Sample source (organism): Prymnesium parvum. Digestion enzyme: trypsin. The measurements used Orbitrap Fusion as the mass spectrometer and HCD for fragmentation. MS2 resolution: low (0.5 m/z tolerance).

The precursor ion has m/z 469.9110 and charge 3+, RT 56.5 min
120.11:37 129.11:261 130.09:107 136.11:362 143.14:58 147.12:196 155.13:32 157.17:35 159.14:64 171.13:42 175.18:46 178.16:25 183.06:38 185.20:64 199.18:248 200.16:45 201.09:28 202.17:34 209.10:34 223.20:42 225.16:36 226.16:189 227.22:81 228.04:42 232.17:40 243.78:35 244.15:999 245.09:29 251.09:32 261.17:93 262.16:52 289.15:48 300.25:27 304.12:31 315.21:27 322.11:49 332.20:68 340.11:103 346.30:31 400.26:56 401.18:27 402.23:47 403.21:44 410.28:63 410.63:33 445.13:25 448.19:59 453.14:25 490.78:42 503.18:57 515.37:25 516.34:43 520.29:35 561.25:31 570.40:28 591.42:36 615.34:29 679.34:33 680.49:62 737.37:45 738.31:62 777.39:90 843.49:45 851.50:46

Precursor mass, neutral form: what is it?
From (m/z − 1.00728) × 3 we get 1406.711 Da.

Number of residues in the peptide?
Its length is 12 residues.

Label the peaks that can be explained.
y1 +K 147.12; y2 +N 261.17; y3 +A 332.20; y5 +AI 516.34; y6 +Y 679.34; y6²⁺ 340.11; y10²⁺ 591.42; y1-H2O 129.11; y2-NH3 244.15; a2 199.18; immonium Y 136.11

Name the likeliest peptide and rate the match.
{"LIDSHYYAIANK": 0.99}

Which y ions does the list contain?
y1, y2, y3, y5, y6 and y10.

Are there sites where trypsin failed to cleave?
The peptide contains none.

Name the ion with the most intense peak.
The ion y2-NH3 gives the peak at m/z 244.15; it corresponds to the last 2 residues (NK), charge 1+ after loss of ammonia.

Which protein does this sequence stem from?
Uncharacterized protein (AB1Y20_005325, A0AB34J5M3), residues 279 to 290.